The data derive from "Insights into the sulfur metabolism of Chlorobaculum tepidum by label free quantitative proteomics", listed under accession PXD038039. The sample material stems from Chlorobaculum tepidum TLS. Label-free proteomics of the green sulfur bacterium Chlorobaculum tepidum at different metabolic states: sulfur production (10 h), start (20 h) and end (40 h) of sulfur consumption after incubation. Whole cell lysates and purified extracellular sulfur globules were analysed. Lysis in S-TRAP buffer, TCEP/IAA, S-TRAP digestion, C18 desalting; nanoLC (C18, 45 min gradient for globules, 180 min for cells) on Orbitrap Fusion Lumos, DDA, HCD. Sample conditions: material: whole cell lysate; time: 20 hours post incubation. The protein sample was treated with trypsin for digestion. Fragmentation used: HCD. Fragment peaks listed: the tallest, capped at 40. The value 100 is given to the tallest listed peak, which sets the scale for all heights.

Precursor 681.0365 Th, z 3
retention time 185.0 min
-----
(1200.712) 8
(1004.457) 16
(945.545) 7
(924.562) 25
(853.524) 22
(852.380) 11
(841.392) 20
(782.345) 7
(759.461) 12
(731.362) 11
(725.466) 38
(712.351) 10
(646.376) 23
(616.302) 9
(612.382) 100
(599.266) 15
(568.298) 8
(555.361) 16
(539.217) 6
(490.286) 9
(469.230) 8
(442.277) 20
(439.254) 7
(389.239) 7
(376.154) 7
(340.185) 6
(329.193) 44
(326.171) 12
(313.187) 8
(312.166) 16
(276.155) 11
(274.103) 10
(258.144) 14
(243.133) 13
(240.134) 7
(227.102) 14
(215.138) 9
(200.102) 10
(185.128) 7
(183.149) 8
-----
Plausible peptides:
* SADPEVLEYIAQLGLLPGR - high, 99%
Modifications: none
Chemical formula: C92H149N23O29
Precursor error: -0.7 ppm
Backbone bonds with an ion: 12 of 18
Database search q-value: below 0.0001
Protein: Transcriptional regulator MntR (CT1737, Q8KBP8)
Position in protein: 190-208
Taxon: Chlorobaculum tepidum
Observed mass: 2040.088 Da
Peak assignments: 329.193 = y3; 442.277 = y4; 555.361 = y5; 612.382 = y6; 725.466 = y7; 853.524 = y8; 924.562 = y9; 1200.712 = y11; 274.103 = b3; 599.266 = b6; 712.351 = b7; 841.392 = b8; 1004.457 = b9; 312.166 = y3-NH3; 185.128 = internal IA; 200.102 = internal AQ; 215.138 = internal LE-CO; 227.102 = internal PE; 243.133 = internal LE; 313.187 = internal IAQ; 326.171 = internal PEV; 439.254 = internal PEVL; 568.298 = internal PEVLE; 731.362 = internal PEVLEY
Likely co-fragmented peptide: LM(ox)DYIEALENALGVTIEK (3+), giving 276.155 = y2; 376.154 = b3; 389.239 = y3; 490.286 = y4; 539.217 = b4; 646.376 = y6; 759.461 = y7; 852.380 = b7